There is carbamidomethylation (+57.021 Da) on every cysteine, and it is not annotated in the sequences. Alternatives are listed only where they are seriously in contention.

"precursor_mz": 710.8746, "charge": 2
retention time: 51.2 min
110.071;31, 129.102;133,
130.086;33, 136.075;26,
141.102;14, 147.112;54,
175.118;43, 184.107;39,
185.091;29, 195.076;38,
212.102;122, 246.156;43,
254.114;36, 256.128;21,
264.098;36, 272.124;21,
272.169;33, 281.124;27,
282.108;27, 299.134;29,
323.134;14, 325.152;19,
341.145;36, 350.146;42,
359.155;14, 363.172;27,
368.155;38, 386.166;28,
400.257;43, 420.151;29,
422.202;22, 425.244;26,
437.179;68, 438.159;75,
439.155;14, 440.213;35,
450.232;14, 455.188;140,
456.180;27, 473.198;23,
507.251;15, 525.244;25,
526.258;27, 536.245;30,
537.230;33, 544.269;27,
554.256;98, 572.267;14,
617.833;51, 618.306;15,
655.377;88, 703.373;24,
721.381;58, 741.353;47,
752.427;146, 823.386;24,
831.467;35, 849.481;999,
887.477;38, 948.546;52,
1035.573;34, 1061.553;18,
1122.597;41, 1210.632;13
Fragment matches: 147.112 y1+; 400.257 y4+; 655.377 y7+; 752.427 y8+; 849.481 y9+; 425.244 y9++; 948.546 y10+; 1035.573 y11+; 212.102 b2+; 299.134 b3+; 386.166 b4+; 473.198 b5+; 572.267 b6+; 129.102 y1-H2O+; 130.086 y1-NH3+; 831.467 y9-H2O+; 195.076 b2-NH3+; 281.124 b3-H2O+; 282.108 b3-NH3+; 368.155 b4-H2O+; 455.188 b5-H2O+; 554.256 b6-H2O+; 184.107 a2+; 544.269 a6+; 185.091 int PS; 254.114 int PSS-H2O; 256.128 int PSA; 272.124 int PSS; 359.155 int PSSS; 450.232 int PPPSA; 507.251 int PPPSAG
Possible peptides:
1. NPSSSVPPPSAGPVK | almost certain
Calculated monoisotopic mass: 1419.7358 Da
Error: -0.8 ppm
Matched intensity: 69%
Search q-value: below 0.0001
Neutral mass: 1419.735 Da

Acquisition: The study's record names Macaca mulatta and Rattus norvegicus. The sample: material: dorsolateral prefrontal cortex; time: 19.5 years of age; age group: aged, low tau phosphorylation; extract: heat-stable fraction, total lysate (unenriched). Proteolytic enzyme: trypsin. The experiment used Q Exactive as its mass spectrometer.